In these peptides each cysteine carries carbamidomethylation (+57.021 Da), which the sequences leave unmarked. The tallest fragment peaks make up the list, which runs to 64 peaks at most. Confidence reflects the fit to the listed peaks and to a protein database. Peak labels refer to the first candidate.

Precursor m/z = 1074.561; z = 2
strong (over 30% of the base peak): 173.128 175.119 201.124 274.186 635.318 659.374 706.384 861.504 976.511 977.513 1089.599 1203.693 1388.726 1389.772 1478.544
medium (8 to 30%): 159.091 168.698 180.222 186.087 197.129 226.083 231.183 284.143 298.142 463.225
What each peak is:
y1 +R: 175.119
y5: 635.318
y7 +LL: 861.504
y8 +D: 976.511
y9 +I: 1089.599
b2 +SL: 201.124
a2: 173.128
internal-QG: 186.087
Imm-W: 159.091
y8 13C: 977.513
Best candidate: SLQGSSEAWLIDLLQAFNR (90%)
Mods: none | Chemical formula: C96H150N26O30 | Explained intensity: 48% | Bonds covered: 6 of 18 | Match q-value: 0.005 | From protein: 26S proteasome non-ATPase regulatory subunit 13 (C4QP66) | Stretches of unproven order: S1-L2, Q3-L10, Q15-N18

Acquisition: The sample material stems from Schistosoma mansoni. Sample details: material: male head; time: adult, 45 days after mouse infection; sex: male. Proteins were proteolysed with trypsin.